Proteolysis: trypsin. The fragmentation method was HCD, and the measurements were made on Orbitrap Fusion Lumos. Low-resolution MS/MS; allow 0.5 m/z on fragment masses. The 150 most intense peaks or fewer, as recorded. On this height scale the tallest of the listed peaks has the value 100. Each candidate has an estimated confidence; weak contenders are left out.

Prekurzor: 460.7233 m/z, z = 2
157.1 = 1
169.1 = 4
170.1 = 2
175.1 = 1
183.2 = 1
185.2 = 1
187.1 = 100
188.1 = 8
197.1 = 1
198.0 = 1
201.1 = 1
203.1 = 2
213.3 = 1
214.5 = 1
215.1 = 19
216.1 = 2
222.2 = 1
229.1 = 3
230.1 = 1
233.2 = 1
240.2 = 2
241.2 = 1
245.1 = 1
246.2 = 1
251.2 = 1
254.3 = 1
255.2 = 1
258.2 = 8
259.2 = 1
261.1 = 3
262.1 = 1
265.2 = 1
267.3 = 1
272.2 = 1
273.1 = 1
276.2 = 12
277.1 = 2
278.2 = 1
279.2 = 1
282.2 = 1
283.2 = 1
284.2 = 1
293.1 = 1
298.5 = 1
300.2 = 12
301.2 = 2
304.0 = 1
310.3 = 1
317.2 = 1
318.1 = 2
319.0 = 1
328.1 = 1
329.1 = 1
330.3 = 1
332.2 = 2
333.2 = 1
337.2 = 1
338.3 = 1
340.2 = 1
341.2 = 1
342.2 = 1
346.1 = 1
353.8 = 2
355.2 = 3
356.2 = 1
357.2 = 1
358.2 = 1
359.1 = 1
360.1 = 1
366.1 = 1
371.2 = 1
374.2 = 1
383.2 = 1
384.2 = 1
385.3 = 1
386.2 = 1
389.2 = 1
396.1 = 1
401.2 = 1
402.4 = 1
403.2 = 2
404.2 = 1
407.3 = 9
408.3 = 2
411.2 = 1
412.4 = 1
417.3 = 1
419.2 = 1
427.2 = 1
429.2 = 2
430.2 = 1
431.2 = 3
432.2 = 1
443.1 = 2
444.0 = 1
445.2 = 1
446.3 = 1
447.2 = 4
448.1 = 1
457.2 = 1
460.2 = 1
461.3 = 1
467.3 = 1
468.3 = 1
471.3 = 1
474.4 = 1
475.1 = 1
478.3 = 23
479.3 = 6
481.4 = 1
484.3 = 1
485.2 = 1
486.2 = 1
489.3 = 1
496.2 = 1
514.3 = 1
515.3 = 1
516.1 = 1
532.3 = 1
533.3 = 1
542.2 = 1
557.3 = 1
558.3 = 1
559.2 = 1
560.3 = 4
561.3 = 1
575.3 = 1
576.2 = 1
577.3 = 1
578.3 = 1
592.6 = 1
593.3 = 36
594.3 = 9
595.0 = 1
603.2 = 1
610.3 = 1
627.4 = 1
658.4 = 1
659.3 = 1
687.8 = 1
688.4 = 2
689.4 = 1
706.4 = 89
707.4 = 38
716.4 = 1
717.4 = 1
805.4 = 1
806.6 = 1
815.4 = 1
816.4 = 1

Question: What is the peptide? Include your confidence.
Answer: DVLDAMEK (confidence 99%)

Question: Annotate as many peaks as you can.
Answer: y2 276.2, y3 407.3, y4 478.3, y5 593.3, y6 706.4, y7^2 403.2, b2 215.1, y2-18 258.2, y6-18 688.4, a2 187.1, a3 300.2, y3+i 408.3, y4+i 479.3, y5+i 594.3, y6-18+i 689.4, y6+i 707.4

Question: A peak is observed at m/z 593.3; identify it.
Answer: The signal at m/z 593.3 is annotated y5: the last 5 residues (DAMEK), charge 1+.